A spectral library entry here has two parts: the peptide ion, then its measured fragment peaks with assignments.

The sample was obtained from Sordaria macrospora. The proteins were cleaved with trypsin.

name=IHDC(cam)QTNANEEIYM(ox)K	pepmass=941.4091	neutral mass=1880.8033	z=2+
(130.086 792) = y1-NH3
(136.075 1259) = imm. Y
(138.055 175)
(147.113 1307) = y1
(153.102 145)
(166.061 4512)
(175.119 182)
(178.134 473)
(185.092 202)
(204.086 352)
(205.113 146)
(207.160 309)
(212.139 400)
(223.155 1639) = a2
(230.081 990)
(230.149 1643) = y2-CH4SO
(231.834 172)
(234.124 3481)
(244.093 260) = internal NE
(246.156 153)
(251.150 10000) = b2
(253.093 1339) = internal HD
(272.364 171)
(276.137 343) = y2-H2O
(289.097 151) = internal C(cam)Q
(294.148 3391) = y2
(294.182 220)
(311.105 502) = internal YM(ox)
(321.931 201)
(348.167 740) = b3-H2O
(366.178 3564) = b3
(373.135 250) = internal NEE
(393.212 2908) = y3-CH4SO
(441.117 346)
(457.212 4626) = y3
(486.222 286)
(498.213 282) = a4
(506.297 1343) = y4-CH4SO
(526.206 1160) = b4
(541.181 326) = internal HDC(cam)Q
(543.231 393)
(570.295 2145) = y4
(626.273 205) = a5
(635.340 874) = y5-CH4SO
(654.265 1805) = b5
(656.768 797) = b11++
(699.335 832) = y5
(713.299 350) = b12++
(737.302 858) = b6-H2O
(738.283 255) = b6-NH3
(755.317 1169) = b6
(764.380 489) = y6-CH4SO
(772.332 253)
(827.310 402)
(828.370 382) = y6
(844.362 363)
(851.354 352) = b7-H2O
(852.870 1802) = y14-CH4SO++
(869.353 1519) = b7
(878.422 1053) = y7-CH4SO
(884.863 2013) = y14++
(909.410 3938) = precursor-CH4SO++
(923.396 484)
(932.393 264) = precursor-H2O++
(932.903 329) = precursor-NH3++
(949.457 1170) = y8-CH4SO
(1013.458 839) = y8
(1036.429 334) = b9-H2O
(1037.414 249) = b9-NH3
(1054.433 1385) = b9
(1063.501 922) = y9-CH4SO
(1127.488 1172) = y9
(1164.551 1638) = y10-CH4SO
(1166.438 345) = b10-NH3
(1183.485 2273) = b10
(1199.440 516)
(1228.543 1309) = y10
(1284.479 288)
(1292.597 430)
(1294.495 379) = b11-H2O
(1295.491 1716) = b11-NH3
(1312.524 6396) = b11
(1321.504 325)
(1339.575 289) = y11-NH3
(1356.631 346) = y11
(1397.616 716) = a12
(1408.565 662) = b12-NH3
(1425.603 4834) = b12
(1426.566 397)
(1435.620 413)
(1452.647 1732) = y12-CH4SO
(1516.631 1428) = y12
(1550.646 470)
(1567.658 5659) = y13-CH4SO
(1588.665 2061) = b13
(1613.183 362)
(1631.658 4783) = y13
(1799.789 1229)
Confidence: very strong

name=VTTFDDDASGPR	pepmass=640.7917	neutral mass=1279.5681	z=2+
(101.071 461)
(102.055 149)
(110.072 234)
(115.087 123)
(119.348 109)
(120.081 1464) = imm. F
(126.416 239)
(126.436 115)
(126.453 215)
(129.103 566)
(130.087 264)
(133.742 105)
(139.088 139)
(155.118 295)
(155.990 111)
(159.078 154) = internal AS
(173.092 274)
(173.128 3542) = a2
(175.107 243) = internal TT-CO
(177.103 134)
(183.112 1962) = b2-H2O
(185.093 545) = internal TT-H2O
(187.647 119)
(197.161 184)
(201.124 2169) = b2
(203.103 499) = internal TT
(203.120 189)
(211.144 149)
(211.168 124)
(213.124 161)
(221.128 3718) = internal TF-CO
(231.114 242) = internal TF-H2O
(238.155 133)
(239.138 206)
(244.465 128)
(249.124 792) = internal TF
(255.147 520) = y2-NH3
(255.206 1595)
(263.103 200) = internal FD
(266.151 836)
(272.172 446) = y2
(275.174 241)
(284.160 2158) = b3-H2O
(286.156 298)
(301.840 215)
(312.169 320) = y3-NH3
(329.192 1050) = y3
(332.160 156)
(346.139 170) = internal TFD-H2O
(364.151 148) = internal TFD
(416.226 1122) = y4
(429.180 193)
(479.178 149) = internal TFDD
(479.261 273)
(487.261 2896) = y5
(531.725 514) = y10-H2O++
(573.246 1770)
(602.288 2083) = y6
(608.847 238)
(631.783 176) = precursor-H2O++
(717.315 4033) = y7
(813.671 196)
(832.340 10000) = y8
(833.358 236)
(979.411 7407) = y9
(1062.437 395) = y10-H2O
(1080.458 7207) = y10
(1112.506 210)
(1145.496 205)
(1181.493 1506) = y11
Confidence: very strong

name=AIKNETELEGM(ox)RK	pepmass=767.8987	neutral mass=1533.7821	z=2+
(105.942 149)
(126.442 133)
(126.477 261)
(129.102 10000) = y1-H2O
(157.133 2435) = a2
(185.129 610) = b2
(193.793 123)
(197.658 306)
(208.109 149)
(226.119 173)
(241.972 124)
(243.144 271) = internal KN
(303.213 237) = y2
(313.224 377) = b3
(354.178 160) = internal KNE-H2O
(355.214 199)
(372.187 201) = internal KNE
(381.923 156)
(410.240 245) = b4-NH3
(427.267 1109) = b4
(443.274 679) = y4-CH4SO
(507.273 1762) = y4
(556.311 1192) = b5
(572.313 844) = y5-CH4SO
(579.794 887) = y10-CH4SO++
(602.272 309)
(611.795 1206) = y10++
(635.322 148)
(636.314 1036) = y5
(643.839 3028) = y11-CH4SO++
(663.351 250)
(667.322 310) = y11-NH3++
(671.853 387)
(675.836 3973) = y11++
(685.401 493) = y6-CH4SO
(703.849 600)
(726.894 879)
(727.385 868)
(735.896 6466) = precursor-CH4SO++
(737.872 268)
(749.403 1404) = y6
(750.381 353)
(758.894 708) = precursor-H2O++
(759.386 1488) = precursor-NH3++
(814.439 1106) = y7-CH4SO
(878.444 1289) = y7
(915.485 2595) = y8-CH4SO
(916.447 332)
(979.486 3337) = y8
(1026.532 243)
(1028.528 399) = b9
(1030.478 432)
(1044.532 2164) = y9-CH4SO
(1094.478 309)
(1108.533 2657) = y9
(1140.558 242)
(1141.545 893)
(1158.576 5546) = y10-CH4SO
(1204.567 451) = y10-H2O
(1205.536 491) = y10-NH3
(1222.568 6024) = y10
(1268.633 480)
(1286.663 1149)
(1350.667 1130) = y11
Confidence: very strong

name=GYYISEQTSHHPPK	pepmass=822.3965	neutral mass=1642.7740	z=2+
(126.442 177)
(126.458 193)
(126.480 210)
(129.103 1095) = y1-H2O
(136.076 7378) = imm. Y
(136.087 125)
(147.113 698) = y1
(193.097 1260) = a2
(221.092 905) = b2
(226.156 360) = y2-H2O
(244.165 2861) = y2
(249.159 865)
(323.209 561) = y3-H2O
(339.135 990)
(340.133 116)
(341.218 10000) = y3
(384.155 4885) = b3
(460.268 176) = y4-H2O
(463.206 184) = internal TSHH
(478.276 1144) = y4
(487.211 249)
(497.240 222) = b4
(574.777 398)
(591.264 198)
(702.370 342) = y6
(712.849 854)
(720.305 377)
(758.840 312)
(773.897 726)
(779.337 800)
(789.351 245)
(802.333 436)
(804.419 635)
(807.331 1962)
(813.887 870) = precursor-NH3++
(842.437 699)
(843.426 628)
(914.446 323) = y8-NH3
(920.418 279)
(921.417 750)
(931.482 383) = y8
(932.469 372)
(933.546 338)
(946.451 288)
(1043.509 244)
(1056.472 339)
(1060.509 684) = y9
(1061.512 753) = y9 13C
(1084.478 470)
(1147.558 1980) = y10
(1148.551 5171)
(1158.687 729)
(1166.500 546) = b10
(1260.611 1512)
(1275.564 317)
(1276.566 1460)
(1303.554 1020) = b11
(1304.566 4312)
(1401.735 294)
(1424.705 431)
Confidence: very strong

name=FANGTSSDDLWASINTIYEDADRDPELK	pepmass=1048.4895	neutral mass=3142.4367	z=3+
(219.104 1718)
(227.103 554) = internal PE
(243.110 202) = internal ANG
(255.109 905) = internal NGT-H2O
(260.197 2617) = y2
(271.105 237)
(273.119 457) = internal NGT
(299.134 341)
(309.119 558)
(333.155 801) = b3
(340.187 751) = internal PEL
(342.138 191)
(402.178 433)
(446.207 192)
(456.188 480)
(473.212 445) = b5-H2O
(474.203 344) = b5-NH3
(486.292 10000) = y4
(500.196 212)
(518.208 205)
(527.174 179)
(543.221 379)
(560.243 203) = b6-H2O
(689.299 362)
(704.291 184)
(755.293 202)
(757.424 1693) = y6
(775.318 231)
(779.346 274)
(840.390 244)
(862.363 193)
(865.333 925)
(872.450 310) = y7
(895.332 198) = b9
(896.937 371)
(943.483 2001) = y8
(975.482 1536) = y17++
(975.974 2629)
(976.460 523)
(990.424 262) = b10-H2O
(1058.514 884) = y9
(1059.501 1082) = y18-H2O++
(1079.469 239)
(1091.419 473)
(1125.048 603) = y19++
(1125.560 1173) = y19++ 13C
(1176.497 328) = b11-H2O
(1182.552 424) = y20++
(1183.072 905)
(1187.552 1237) = y10
(1193.493 1166)
(1204.503 336)
(1222.512 190)
(1231.559 220) = y21-NH3++
(1240.073 514) = y21++
(1240.590 1158)
(1283.590 823) = y22++
(1284.101 1945) = y22++ 13C
(1306.584 319)
(1332.602 408) = y11-H2O
(1350.611 5596) = y11
(1352.598 212) = b13
(1369.120 178) = b25-H2O++
(1377.638 234) = y24++
(1378.132 988) = b25++
(1378.603 222)
(1393.619 856)
(1394.600 576)
(1406.638 1382)
(1407.090 201)
(1419.606 404)
(1446.155 201)
(1446.635 193)
(1454.621 181)
(1455.157 240)
(1463.701 981) = y12
(1464.670 1644)
(1465.647 1039) = b14
(1564.732 756) = y13
(1619.702 198)
(1650.735 1038)
(1661.759 593) = y14-NH3
(1678.769 546)
(1678.793 3071) = y14
(1764.805 234)
(1791.857 262) = y15
(1860.875 219) = y16-H2O
(1876.807 200)
(1877.906 1174)
(1878.881 4819) = y16
(1879.858 201)
(1948.902 736)
(1949.953 1122) = y17
(2079.864 297)
(2135.957 305)
(2136.021 6724) = y18
(2166.902 292)
(2167.949 786)
(2325.998 291)
(2653.222 7012) = y23
Confidence: very strong

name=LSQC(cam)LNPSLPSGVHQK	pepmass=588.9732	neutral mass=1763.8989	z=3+
(129.103 944) = y1-H2O
(130.086 272) = y1-NH3
(133.043 159) = imm. C(cam)
(136.076 392)
(147.112 576) = y1
(155.118 143)
(157.097 355) = internal GV
(167.081 963) = internal PS-H2O
(171.113 138)
(173.129 523) = a2
(175.119 410)
(180.102 273)
(185.093 368) = internal PS
(196.806 226)
(201.124 436) = b2
(212.104 170) = internal NP
(216.098 289) = internal SQ
(228.134 272) = internal LN
(232.141 105)
(246.127 324) = internal C(cam)L-CO
(257.162 121) = y2-H2O
(258.144 140) = y2-NH3
(260.197 483)
(264.096 118)
(266.124 202) = internal HQ
(272.068 171)
(274.122 316) = internal C(cam)L
(275.172 203) = y2
(280.168 119)
(281.126 172)
(289.097 112) = internal QC(cam)
(298.175 102) = internal PSL
(311.172 275) = b3-H2O
(313.185 112)
(321.103 122)
(330.165 753)
(373.281 195)
(376.126 124) = internal SQC(cam)
(377.208 661)
(388.166 666) = internal C(cam)LN
(394.216 105) = y3-H2O
(398.202 175)
(412.229 1304) = y3
(422.218 117)
(444.282 181)
(450.247 194)
(460.230 190)
(461.224 102)
(471.204 133) = b4-H2O
(478.242 942) = internal PSGVH
(489.211 595) = b4
(495.264 207)
(497.285 132)
(499.208 141)
(509.246 117)
(516.225 181) = internal QC(cam)LN
(525.291 130) = y10++
(529.304 110)
(530.315 282)
(568.318 820) = y5
(584.282 116) = b5-H2O
(602.291 199) = b5
(603.263 135)
(606.301 891) = internal PSGVHQ
(624.314 256)
(629.381 109)
(638.338 136) = y6-NH3
(655.356 952) = y6
(656.350 634)
(676.377 103)
(681.297 128)
(682.294 326)
(698.325 172) = b6-H2O
(699.314 300) = b6-NH3
(716.338 1803) = b6
(719.361 146)
(728.266 717)
(733.391 136)
(734.390 811) = y7-H2O
(743.424 230)
(744.422 662)
(752.406 10000) = y7
(775.412 126)
(834.454 120)
(856.492 138)
(857.504 415)
(859.508 119)
(865.484 771) = y8
(882.409 976) = b8-H2O
(900.413 194) = b8
(915.444 141)
(918.355 183)
(952.517 185) = y9
(1016.480 159)
(1031.558 130) = y10-H2O
(1049.557 710) = y10
(1050.581 852)
(1080.477 160)
(1164.628 144)
(1613.980 154)
Confidence: very strong